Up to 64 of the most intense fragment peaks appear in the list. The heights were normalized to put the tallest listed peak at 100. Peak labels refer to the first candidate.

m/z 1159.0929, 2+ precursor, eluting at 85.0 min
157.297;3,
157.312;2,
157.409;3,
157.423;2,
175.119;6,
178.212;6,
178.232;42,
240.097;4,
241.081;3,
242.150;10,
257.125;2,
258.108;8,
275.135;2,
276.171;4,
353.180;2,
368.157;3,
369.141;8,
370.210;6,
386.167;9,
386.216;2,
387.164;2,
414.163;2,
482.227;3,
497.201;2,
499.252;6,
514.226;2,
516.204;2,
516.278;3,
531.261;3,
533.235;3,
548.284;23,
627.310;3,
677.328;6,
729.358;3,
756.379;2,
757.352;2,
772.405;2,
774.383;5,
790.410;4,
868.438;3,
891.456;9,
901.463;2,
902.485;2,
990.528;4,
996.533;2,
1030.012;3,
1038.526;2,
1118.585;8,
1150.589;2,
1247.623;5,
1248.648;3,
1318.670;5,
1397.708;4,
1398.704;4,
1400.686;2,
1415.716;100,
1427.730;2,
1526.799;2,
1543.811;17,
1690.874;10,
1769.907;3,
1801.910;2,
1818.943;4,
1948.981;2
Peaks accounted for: 175.119 -> y1 +R, 548.284 -> y4 +PFE, 677.328 -> y5 +E, 790.410 -> y6 +L, 891.456 -> y7 +T, 990.528 -> y8 +V, 1118.585 -> y9 +Q, 1247.623 -> y10 +E, 1318.670 -> y11 +A, 1415.716 -> y12 +P, 1543.811 -> y13 +K, 772.405 -> y13++, 1690.874 -> y14 +F, 1818.943 -> y15 +Q, 1038.526 -> y17++ +QE, 242.150 -> b2 +LQ, 370.210 -> b3 +Q, 499.252 -> b4 +E, 627.310 -> b5 +Q, 774.383 -> b6 +F, 1769.907 -> b15, 531.261 -> y4-NH3, 1397.708 -> y12-H2O, 1398.704 -> y12-NH3, 1526.799 -> y13-NH3, 1801.910 -> y15-NH3, 901.463 -> y15-NH3++, 1030.012 -> y17-NH3++, 353.180 -> b3-NH3, 482.227 -> b4-NH3, 757.352 -> b6-NH3, 1150.589 -> precursor-NH3++, 240.097 -> internal-QE-H2O, 257.125 -> internal-QQ, 258.108 -> internal-QE, 276.171 -> internal-FK, 368.157 -> internal-QQE-H2O, 386.167 -> internal-QQE, 514.226 -> internal-QQEQ, 533.235 -> internal-QEQF
Top hit: LQQEQFKPAEQVTLEPFER [confident]
PTMs: none | Chemical formula: C104H161N27O33 | Mass error: -1.6 ppm | Share of listed intensity explained: 75%

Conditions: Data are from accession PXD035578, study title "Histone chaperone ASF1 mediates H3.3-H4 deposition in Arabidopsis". The sample was obtained from Arabidopsis thaliana. Digestion: trypsin. Fragmented using HCD.